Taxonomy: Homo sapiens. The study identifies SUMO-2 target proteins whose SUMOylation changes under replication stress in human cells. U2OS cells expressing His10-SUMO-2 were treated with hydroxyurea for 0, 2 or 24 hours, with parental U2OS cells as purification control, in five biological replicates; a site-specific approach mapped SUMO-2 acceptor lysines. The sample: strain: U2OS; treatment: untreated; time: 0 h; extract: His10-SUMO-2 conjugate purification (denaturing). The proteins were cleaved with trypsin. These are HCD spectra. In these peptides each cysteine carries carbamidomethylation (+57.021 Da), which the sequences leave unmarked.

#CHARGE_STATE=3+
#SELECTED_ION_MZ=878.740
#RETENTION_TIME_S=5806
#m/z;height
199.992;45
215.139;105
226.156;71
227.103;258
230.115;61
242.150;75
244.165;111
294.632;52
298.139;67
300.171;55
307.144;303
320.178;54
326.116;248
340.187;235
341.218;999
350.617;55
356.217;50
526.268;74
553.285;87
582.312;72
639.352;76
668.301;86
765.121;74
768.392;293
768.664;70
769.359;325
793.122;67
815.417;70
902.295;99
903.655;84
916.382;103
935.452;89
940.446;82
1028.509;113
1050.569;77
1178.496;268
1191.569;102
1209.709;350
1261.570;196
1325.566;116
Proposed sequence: ELPELWLGQNEFDFM[+15.9949]TDFVCK
ID confidence: 98%
Alternatives: none
Modifications: oxidation on M15
Chemical formula: C120H172N26O37S2
Matched intensity: 37%
Bond coverage: 10 of 20
Protein: Cbp/p300-interacting transactivator 2 (CITED2, Q99967)
Protein positions: 242-262
Observed mass: 2633.198 Da
Labelled peaks:
m/z 215.139: a2
m/z 307.144: y2
m/z 340.187: b3
m/z 526.268: internal PELW
m/z 553.285: y4
m/z 582.312: b5
m/z 639.352: internal PELWL
m/z 668.301: y5
m/z 768.392: b6
m/z 769.359: y6
m/z 916.382: y7
m/z 1178.496: y9
m/z 1325.566: y10